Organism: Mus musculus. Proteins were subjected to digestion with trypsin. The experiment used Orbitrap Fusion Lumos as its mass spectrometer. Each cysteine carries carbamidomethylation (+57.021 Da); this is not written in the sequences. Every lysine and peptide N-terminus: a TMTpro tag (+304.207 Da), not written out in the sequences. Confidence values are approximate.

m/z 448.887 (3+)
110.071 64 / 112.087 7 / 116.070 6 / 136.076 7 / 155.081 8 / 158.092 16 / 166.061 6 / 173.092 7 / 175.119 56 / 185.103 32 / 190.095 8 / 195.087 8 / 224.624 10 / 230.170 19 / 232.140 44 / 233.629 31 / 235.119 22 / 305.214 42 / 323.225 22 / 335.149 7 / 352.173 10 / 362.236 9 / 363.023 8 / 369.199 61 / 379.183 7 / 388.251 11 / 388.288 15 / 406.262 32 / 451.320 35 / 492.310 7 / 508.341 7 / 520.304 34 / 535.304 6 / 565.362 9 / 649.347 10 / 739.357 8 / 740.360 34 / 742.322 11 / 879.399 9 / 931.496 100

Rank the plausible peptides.
TNEDDPHGR
Conf.: very high

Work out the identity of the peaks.
imm H at 110.071 | imm R-NH3 at 112.087 | y1-NH3 at 158.092 | y1 at 175.119 | y3^2+ at 185.103 | int. HG at 195.087 | y2 at 232.140 | y4^2+ at 233.629 | int. PH at 235.119 | whole tag at 305.214 | y3-NH3 at 352.173 | y3 at 369.199 | b1 at 406.262 | a2 at 492.310 | b2 at 520.304 | b3 at 649.347 | b5 at 879.399

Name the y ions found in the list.
y1, y2, y3 and y4.

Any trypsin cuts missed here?
Missed sites: 0.